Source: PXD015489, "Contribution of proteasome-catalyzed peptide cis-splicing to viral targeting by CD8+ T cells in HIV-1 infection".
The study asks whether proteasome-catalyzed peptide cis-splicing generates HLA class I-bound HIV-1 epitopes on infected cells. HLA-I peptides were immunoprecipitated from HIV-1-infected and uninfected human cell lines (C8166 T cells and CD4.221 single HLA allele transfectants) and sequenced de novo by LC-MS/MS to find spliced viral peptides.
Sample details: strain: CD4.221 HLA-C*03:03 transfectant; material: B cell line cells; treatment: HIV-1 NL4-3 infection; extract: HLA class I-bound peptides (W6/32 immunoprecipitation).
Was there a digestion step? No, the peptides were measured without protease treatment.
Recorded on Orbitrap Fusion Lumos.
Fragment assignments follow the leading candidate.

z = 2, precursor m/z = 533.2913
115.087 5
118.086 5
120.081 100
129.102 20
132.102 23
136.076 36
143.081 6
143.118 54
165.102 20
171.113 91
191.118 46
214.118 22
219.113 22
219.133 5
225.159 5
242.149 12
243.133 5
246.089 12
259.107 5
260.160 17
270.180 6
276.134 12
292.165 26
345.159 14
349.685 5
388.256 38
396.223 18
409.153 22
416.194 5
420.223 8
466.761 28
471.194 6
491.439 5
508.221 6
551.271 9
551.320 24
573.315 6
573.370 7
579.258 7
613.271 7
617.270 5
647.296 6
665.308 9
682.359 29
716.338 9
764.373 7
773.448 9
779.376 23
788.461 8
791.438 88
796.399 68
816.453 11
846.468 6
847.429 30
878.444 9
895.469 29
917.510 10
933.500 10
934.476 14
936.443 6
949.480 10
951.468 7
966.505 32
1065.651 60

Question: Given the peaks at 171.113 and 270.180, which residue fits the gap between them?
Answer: The gap amounts to 99.067; the matching residue is valine (V) at residue mass 99.068.

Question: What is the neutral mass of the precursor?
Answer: Result 1064.568 Da; calc: (m/z − 1.00728) × 2.

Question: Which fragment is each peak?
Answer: 132.102 y(1) +L; 260.160 y(2) +Q; 388.256 y(3) +K; 551.320 y(4) +Y; 682.359 y(5) +M; 796.399 y(6) +N; 895.469 y(7) +V; 966.505 y(8) +A; 171.113 b(2) +VA; 270.180 b(3) +V; 934.476 b(8); 242.149 y(2)-H2O; 243.133 y(2)-NH3; 779.376 y(6)-NH3; 878.444 y(7)-NH3; 949.480 y(8)-NH3; 143.118 a(2); 214.118 internal VN; 246.089 internal NM; 292.165 internal YK; 345.159 internal VNM; 409.153 internal NMY; 416.194 internal AVNM; 420.223 internal YKQ; 508.221 internal VNMY; 136.076 imm Y

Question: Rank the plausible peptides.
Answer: VAVNMYKQL (99%)

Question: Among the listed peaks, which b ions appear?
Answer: b2, b3 and b8.

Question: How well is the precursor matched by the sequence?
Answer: Against the calculated m/z of 533.2917, the error is -0.8 ppm.